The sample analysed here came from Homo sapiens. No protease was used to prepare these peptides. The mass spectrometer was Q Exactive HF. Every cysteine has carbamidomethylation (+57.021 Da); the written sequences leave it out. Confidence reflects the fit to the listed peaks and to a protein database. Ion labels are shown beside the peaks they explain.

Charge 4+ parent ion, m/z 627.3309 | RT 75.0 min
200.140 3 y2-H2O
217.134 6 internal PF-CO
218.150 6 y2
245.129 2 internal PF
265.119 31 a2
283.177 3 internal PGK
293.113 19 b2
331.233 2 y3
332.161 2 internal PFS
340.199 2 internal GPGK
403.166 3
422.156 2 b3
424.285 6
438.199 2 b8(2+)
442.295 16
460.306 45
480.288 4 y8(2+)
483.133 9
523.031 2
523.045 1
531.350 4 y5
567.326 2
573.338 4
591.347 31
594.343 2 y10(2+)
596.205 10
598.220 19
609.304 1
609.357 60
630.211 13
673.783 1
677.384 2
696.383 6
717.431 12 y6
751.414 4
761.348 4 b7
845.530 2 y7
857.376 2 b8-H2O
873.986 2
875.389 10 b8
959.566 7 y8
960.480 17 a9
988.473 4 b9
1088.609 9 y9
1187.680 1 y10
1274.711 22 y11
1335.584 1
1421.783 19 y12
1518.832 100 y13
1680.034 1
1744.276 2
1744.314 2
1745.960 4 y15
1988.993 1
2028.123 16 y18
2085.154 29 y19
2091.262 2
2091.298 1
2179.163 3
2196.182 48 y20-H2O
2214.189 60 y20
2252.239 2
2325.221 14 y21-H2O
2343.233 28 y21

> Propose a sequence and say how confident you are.
YEEGPGKNLPFSVENKWSLLAK (99%)

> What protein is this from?
Cytochrome c oxidase subunit 7C, mitochondrial (COX7C, P15954), residues 19 to 40.

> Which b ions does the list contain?
b2, b3, b7, b8 and b9.

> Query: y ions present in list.
y2, y3, y5, y6, y7, y8, y9, y10, y11, y12, y13, y15, y18, y19, y20 and y21.